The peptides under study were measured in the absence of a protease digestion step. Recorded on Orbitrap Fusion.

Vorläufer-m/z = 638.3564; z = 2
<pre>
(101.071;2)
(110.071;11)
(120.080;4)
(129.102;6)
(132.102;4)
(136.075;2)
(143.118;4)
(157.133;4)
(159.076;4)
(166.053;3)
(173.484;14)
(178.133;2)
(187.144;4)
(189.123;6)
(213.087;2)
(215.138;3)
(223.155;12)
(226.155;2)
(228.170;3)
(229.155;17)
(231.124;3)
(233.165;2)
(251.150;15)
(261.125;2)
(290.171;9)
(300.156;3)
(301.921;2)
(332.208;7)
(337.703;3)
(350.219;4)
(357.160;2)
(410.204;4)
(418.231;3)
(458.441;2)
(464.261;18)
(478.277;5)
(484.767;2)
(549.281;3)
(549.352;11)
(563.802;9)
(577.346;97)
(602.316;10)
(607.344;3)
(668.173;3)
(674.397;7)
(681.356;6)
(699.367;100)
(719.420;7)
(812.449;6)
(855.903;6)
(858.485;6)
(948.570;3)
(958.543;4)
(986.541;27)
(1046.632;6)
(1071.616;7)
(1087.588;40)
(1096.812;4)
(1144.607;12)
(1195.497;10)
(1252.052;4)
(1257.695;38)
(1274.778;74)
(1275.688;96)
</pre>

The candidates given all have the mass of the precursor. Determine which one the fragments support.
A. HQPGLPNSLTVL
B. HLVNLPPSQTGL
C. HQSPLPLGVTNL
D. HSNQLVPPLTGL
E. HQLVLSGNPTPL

B (HLVNLPPSQTGL).

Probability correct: 0.99
Peak assignments:
| m/z | ion |
|---|---|
| 132.102 | y1 |
| 189.123 | y2 |
| 290.171 | y3 |
| 418.231 | y4 |
| 602.316 | y6 |
| 699.367 | y7 |
| 812.449 | y8 |
| 251.150 | b2 |
| 350.219 | b3 |
| 464.261 | b4 |
| 577.346 | b5 |
| 674.397 | b6 |
| 337.703 | b6^2 |
| 858.485 | b8 |
| 986.541 | b9 |
| 1087.588 | b10 |
| 1144.607 | b11 |
| 681.356 | y7-H2O |
| 332.208 | b3-H2O |
| 484.767 | b9-H2O^2 |
| 563.802 | b11-H2O^2 |
| 223.155 | a2 |
| 549.352 | a5 |
| 958.543 | a9 |
| 159.076 | internal-TG |
| 410.204 | internal-PPSQ |
| 101.071 | immonium Q |
| 110.071 | immonium H |